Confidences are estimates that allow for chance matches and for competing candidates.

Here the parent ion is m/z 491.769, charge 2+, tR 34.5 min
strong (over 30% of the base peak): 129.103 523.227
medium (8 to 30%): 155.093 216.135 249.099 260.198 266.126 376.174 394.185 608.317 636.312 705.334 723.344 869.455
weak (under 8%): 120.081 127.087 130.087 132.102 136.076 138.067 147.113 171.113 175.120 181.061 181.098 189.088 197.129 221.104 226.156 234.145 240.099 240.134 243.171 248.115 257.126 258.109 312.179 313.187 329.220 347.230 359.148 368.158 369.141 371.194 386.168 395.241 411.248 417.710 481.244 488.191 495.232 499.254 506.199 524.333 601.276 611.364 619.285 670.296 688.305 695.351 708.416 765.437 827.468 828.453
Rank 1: HQQEISKI - very high, 99%
Modifications: none
Molecular formula: C42H71N13O14
Calculated monoisotopic mass: 981.5243 Da
Share of listed intensity explained: 43%
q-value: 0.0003
Source protein: Serine/threonine-protein kinase MRCK beta (CDC42BPB, Q9Y5S2)
Location: 679-686
Taxon: Homo sapiens
Identified fragments:
| m/z | ion |
|---|---|
| 132.102 | y1 |
| 243.171 | y2-NH3 |
| 248.115 | b2-H2O |
| 249.099 | b2-NH3 |
| 260.198 | y2 |
| 266.126 | b2 |
| 329.220 | y3-H2O |
| 347.230 | y3 |
| 368.158 | internal QQE-H2O |
| 371.194 | internal QEI |
| 376.174 | b3-H2O |
| 386.168 | internal QQE |
| 394.185 | b3 |
| 417.710 | b7-NH3²⁺ |
| 495.232 | a4 |
| 499.254 | internal QQEI |
| 506.199 | b4-NH3 |
| 523.227 | b4 |
| 608.317 | a5 |
| 619.285 | b5-NH3 |
| 636.312 | b5 |
| 695.351 | a6 |
| 705.334 | b6-H2O |
| 723.344 | b6 |
| 827.468 | y7-H2O |
| 828.453 | y7-NH3 |

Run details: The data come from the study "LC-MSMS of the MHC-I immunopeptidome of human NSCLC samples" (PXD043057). In terms of species, the sample is from Homo sapiens. Proteogenomic study of the MHC class I immunopeptidome of primary non-small cell lung cancer tumors, using sample-specific RNA-seq databases to identify MHC I-associated peptides and classify them as mutated or unmutated tumor antigens. All runs are tumor samples from individual patients, some injected twice, with no treatment or control groups. Sample details: material: lung tumor tissue; clinical group: non-small cell lung carcinoma; extract: MHC class I immunoprecipitation (W6/32), eluted peptides. Digestion enzyme: none used. The instrument in this experiment was orbitrap.